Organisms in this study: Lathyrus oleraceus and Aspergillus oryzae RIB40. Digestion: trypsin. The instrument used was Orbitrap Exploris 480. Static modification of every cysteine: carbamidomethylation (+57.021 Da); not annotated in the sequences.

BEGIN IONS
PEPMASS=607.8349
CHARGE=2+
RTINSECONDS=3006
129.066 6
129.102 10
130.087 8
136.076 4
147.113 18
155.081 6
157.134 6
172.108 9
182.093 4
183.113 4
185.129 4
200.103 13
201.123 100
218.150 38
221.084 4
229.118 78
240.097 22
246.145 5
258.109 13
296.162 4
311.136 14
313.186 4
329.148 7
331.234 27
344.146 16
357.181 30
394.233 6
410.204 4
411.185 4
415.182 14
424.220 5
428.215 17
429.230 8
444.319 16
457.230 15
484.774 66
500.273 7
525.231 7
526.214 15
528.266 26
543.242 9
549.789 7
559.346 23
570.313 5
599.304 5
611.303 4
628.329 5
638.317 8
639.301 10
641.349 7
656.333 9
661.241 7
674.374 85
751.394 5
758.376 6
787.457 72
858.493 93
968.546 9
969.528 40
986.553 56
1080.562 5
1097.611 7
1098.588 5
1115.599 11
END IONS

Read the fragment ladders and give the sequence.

From precursor m/z 607.8349 and charge 2+, the neutral mass comes to 1213.655 Da.

Beginning at water plus a proton (19.018), read the y ions from the C-terminus:
y1 147.113: +128.095 = K
y2 218.150: +71.037 = A
y3 331.234: +113.084 = L/I
y4 444.319: +113.085 = L/I
y5 559.346: +115.027 = D
y6 674.374: +115.028 = D
y7 787.457: +113.083 = L/I
y8 858.493: +71.036 = A
y9 986.553: +128.060 = Q
y10 1115.599: +129.046 = E
From the last y ion to the intact peptide (MH+): 99.06 = V

The b-ion series, read from the N-terminus, with a start of 1.007 (one proton):
b2 229.118: +228.111 = maybe D + L/I, or E + V, or M + P; order not shown
b3 357.181: +128.063 = Q
b4 428.215: +71.034 = A

The peptide assignment is VEQAIDDIIAK, for which the calculated mass is 1213.655 Da. Telling L from I takes more than these masses.

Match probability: 0.99
Identified fragments: y1 147.113 | y2 218.150 | y3 331.234 | y4 444.319 | y5 559.346 | y6 674.374 | y7 787.457 | y7++ 394.233 | y8 858.493 | y9 986.553 | y10 1115.599 | b2 229.118 | b3 357.181 | b4 428.215 | y1-H2O 129.102 | y1-NH3 130.087 | y9-H2O 968.546 | y9-NH3 969.528 | y9-H2O++ 484.774 | y10-NH3++ 549.789 | b4-H2O 410.204 | b4-NH3 411.185 | b6-H2O 638.317 | b6-NH3 639.301 | a2 201.123 | internal-AI-CO 157.134 | internal-QA-CO 172.108 | internal-AI 185.129 | internal-QA 200.103 | internal-EQ-H2O 240.097 | internal-EQ 258.109 | internal-EQA-H2O 311.136 | internal-QAI 313.186 | internal-EQA 329.148 | internal-IDD 344.146 | internal-AIDD 415.182 | internal-IDDI 457.230